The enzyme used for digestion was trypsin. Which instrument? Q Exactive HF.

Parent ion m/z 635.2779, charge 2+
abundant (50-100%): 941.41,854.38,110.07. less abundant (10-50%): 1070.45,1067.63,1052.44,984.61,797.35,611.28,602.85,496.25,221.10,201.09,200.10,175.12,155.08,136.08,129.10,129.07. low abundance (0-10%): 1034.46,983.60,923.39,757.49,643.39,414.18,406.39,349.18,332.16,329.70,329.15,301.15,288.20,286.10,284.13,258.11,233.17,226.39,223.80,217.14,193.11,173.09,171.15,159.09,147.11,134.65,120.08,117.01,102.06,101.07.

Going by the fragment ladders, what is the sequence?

The precursor has m/z 635.2779 and charge 2+, which gives a neutral mass of 1268.541 Da.

y ladder, read from the C-terminal end, beginning with water plus a proton (19.018):
y1 175.12: +156.10 = R
y3 349.18: +174.06 = maybe S + S
y4 496.25: +147.07 = F
y5 611.28: +115.03 = D
y6 797.35: +186.07 = W
y7 854.38: +57.03 = G
y8 941.41: +87.03 = S
y9 1070.45: +129.04 = E
How far from the last y ion to MH+? 199.10 = a gap that could be A + Q

b series read N-terminus first; origin at a proton (1.007):
b ion 129.07: +128.06 = a gap that could be Q, or A + G
b ion 200.10: +71.03 = A
b ion 329.15: +129.05 = E

Partial sequence: {128.06}AESGWDF{174.06}R.

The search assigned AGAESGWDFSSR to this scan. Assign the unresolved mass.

AG accounts for the 128.06 gap (calc. 128.059).
SS accounts for the 174.06 gap (calc. 174.064).
Its calculated mass is 1268.542 Da, and the precursor gives 1268.541.

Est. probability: 99%
What each peak is: 101.07: a2, 102.06: immonium E, 120.08: immonium F, 129.07: b2, 159.09: immonium W, 173.09: AE-CO internal, 175.12: y1, 200.10: b3, 201.09: AE internal, 258.11: GAE internal, 301.15: a4, 329.15: b4, 332.16: y3-NH3, 349.18: y3, 496.25: y4, 611.28: y5, 797.35: y6, 854.38: y7, 923.39: y8-H2O, 941.41: y8, 1052.44: y9-H2O, 1070.45: y9